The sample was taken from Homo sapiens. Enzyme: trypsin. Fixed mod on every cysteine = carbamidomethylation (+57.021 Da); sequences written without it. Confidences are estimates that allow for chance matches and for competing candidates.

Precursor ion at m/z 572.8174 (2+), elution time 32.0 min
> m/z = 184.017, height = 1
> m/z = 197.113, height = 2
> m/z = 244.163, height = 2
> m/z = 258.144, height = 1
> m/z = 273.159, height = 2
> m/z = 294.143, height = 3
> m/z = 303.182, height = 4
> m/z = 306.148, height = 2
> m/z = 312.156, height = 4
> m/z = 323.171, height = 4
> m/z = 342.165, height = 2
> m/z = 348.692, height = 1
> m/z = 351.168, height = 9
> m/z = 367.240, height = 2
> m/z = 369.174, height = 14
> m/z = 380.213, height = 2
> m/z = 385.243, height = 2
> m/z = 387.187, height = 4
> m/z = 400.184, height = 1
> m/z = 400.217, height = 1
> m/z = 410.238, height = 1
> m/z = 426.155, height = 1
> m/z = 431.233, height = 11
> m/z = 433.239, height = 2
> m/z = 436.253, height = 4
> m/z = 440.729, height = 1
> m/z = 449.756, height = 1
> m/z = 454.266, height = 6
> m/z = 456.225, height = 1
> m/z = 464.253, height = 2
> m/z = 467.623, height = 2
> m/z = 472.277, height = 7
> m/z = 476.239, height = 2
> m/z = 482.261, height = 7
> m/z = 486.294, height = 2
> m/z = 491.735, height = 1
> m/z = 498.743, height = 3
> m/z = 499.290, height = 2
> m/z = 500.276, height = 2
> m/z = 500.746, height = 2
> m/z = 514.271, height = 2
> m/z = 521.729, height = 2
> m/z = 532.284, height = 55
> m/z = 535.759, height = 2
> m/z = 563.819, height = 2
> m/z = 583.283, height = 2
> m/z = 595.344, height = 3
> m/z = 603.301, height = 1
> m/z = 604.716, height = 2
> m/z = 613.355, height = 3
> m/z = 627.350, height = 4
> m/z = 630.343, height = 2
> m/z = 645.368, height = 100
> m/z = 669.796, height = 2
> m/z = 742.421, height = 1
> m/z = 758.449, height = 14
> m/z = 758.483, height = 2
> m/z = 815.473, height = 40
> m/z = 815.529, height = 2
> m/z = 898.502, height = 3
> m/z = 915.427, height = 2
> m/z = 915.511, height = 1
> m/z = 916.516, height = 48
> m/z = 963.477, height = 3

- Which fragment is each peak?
  258.144	VTG internal
303.182	y3
312.156	b3-H2O
369.174	b4-H2O
385.243	TGII internal
387.187	b4
400.217	ITQG internal
431.233	y4
449.756	y9-H2O(2+)
472.277	a5
482.261	b5-H2O
499.290	y10-H2O(2+)
500.276	b5
514.271	y5-H2O
532.284	y5
563.819	prec-H2O(2+)
595.344	b6-H2O
613.355	b6
627.350	y6-H2O
645.368	y6
758.449	y7
815.473	y8
898.502	y9-H2O
916.516	y9

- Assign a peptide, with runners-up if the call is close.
  EVTGIITQGAR
Confidence: high, 99%

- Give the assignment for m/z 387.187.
  The ion b4 gives the peak at m/z 387.187; it corresponds to the first 4 residues (EVTG), charge 1+.

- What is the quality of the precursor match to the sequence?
  Calculated m/z: 572.8197; error: -4.0 ppm.

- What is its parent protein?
  Lactadherin (MFGE8, Q08431), residues 298 to 308.